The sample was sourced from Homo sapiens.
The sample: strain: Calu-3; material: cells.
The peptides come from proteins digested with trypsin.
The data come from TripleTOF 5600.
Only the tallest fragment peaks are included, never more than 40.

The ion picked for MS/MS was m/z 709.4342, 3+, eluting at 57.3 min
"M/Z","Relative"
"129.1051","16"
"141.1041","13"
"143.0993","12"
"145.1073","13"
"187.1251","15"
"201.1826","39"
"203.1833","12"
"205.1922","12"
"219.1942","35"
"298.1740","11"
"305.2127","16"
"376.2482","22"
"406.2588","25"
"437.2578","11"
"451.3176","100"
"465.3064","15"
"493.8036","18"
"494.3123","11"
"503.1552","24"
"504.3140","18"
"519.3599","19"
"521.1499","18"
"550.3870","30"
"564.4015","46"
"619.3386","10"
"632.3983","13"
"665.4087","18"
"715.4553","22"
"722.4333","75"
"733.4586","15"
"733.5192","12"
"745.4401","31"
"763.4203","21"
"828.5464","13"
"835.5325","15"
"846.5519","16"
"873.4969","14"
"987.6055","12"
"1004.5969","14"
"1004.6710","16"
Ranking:
  (+304.21)-TILTLTGVSTLGDVK(+304.21) | 99%
Mods: an iTRAQ 8-plex tag on the N-terminus and an iTRAQ 8-plex tag on K15 | Theoretical neutral mass: 2125.2819 Da | Mass error: -0.6 ppm | Bond coverage: 7 of 14 | Precursor neutral mass: 2125.281 Da | Order taken from the database: I2-L5, T6-T10
Matched peaks: [(451.3176, "y1"), (722.4333, "y4"), (550.3870, "y2"), (406.2588, "b1"), (715.4553, "b4-H2O"), (665.4087, "y3"), (305.2127, "tag ion"), (846.5519, "b5"), (835.5325, "y5"), (828.5464, "b5-H2O")]